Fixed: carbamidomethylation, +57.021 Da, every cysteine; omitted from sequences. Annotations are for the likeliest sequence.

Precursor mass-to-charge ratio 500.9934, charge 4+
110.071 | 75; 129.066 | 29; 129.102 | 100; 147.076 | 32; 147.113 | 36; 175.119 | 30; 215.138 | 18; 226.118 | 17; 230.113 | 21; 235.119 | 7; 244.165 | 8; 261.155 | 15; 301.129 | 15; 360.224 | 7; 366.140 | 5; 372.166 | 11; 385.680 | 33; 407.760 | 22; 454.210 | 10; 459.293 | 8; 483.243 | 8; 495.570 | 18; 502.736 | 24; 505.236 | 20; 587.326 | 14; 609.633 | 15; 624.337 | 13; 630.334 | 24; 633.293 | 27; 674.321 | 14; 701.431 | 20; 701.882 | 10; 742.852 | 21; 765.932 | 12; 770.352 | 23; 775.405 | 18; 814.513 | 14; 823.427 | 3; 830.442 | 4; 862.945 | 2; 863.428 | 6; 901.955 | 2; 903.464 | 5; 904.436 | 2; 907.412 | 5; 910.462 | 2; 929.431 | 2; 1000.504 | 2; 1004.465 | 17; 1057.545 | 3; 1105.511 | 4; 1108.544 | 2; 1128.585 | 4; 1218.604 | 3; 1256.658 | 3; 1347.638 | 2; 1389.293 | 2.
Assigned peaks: {"110.071": "H immonium", "147.076": "a2", "175.119": "y1", "215.138": "int. LT", "230.113": "int. TQ", "235.119": "int. PH", "385.680": "y7++", "454.210": "y8++", "495.570": "y13+++", "502.736": "y9++", "505.236": "y5", "609.633": "y16+++", "633.293": "y6", "674.321": "y12++", "742.852": "y13++", "770.352": "y7", "863.428": "y15++", "907.412": "y8", "1004.465": "y9", "1105.511": "y10", "1218.604": "y11", "1347.638": "y12"}
Likeliest peptide: SSTQLHELTPHHQSGGER
ID confidence: almost certain, 99%
PTMs: none; Chemical formula: C82H129N29O30; Calculated monoisotopic mass: 1999.9460 Da; Share of listed intensity explained: 49%; Bond coverage: 12 of 17; Protein's organism: Homo sapiens; Observed mass: 1999.944 Da

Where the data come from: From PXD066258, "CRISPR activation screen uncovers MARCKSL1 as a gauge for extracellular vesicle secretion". The sample derives from Homo sapiens. The peptides come from proteins digested with trypsin. Note that fragmentation was by HCD.